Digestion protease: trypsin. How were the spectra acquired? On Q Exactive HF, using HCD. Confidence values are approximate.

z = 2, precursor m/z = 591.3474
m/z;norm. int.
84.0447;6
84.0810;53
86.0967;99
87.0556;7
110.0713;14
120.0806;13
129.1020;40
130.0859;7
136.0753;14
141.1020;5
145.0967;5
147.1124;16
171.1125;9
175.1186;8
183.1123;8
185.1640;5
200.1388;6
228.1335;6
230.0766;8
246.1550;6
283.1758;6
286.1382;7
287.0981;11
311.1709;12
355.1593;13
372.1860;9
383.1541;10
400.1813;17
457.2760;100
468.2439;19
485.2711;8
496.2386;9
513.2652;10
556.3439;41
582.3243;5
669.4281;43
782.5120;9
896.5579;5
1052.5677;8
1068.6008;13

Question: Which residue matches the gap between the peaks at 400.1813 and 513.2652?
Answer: It works out to 113.0839, which fits leucine or isoleucine (L/I) (residue mass 113.0841).

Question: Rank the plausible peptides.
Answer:
- IGDNLIVPGGVK	99%

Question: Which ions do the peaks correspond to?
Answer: 457.2760 -> y5; 86.0967 -> imm L/I; 84.0810 -> imm K-NH3; 669.4281 -> y7; 556.3439 -> y6; 129.1020 -> y1-H2O; 400.1813 -> b4; 147.1124 -> y1; 1068.6008 -> y11; 311.1709 -> internal-VPGG; 287.0981 -> internal-GDN; 383.1541 -> b4-NH3; 513.2652 -> b5; 171.1125 -> b2; 496.2386 -> b5-NH3; 372.1860 -> a4; 782.5120 -> y8; 485.2711 -> a5; 230.0766 -> internal-DN; 130.0859 -> y1-NH3; 286.1382 -> b3; 87.0556 -> imm N; 200.1388 -> internal-NL-CO; 228.1335 -> internal-NL; 896.5579 -> y9

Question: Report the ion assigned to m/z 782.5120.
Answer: The peak at m/z 782.5120 is the ion y8, which here means the last 8 residues (LIVPGGVK), charge 1+.

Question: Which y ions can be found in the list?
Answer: y1, y5, y6, y7, y8, y9 and y11.

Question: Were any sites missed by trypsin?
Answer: None present.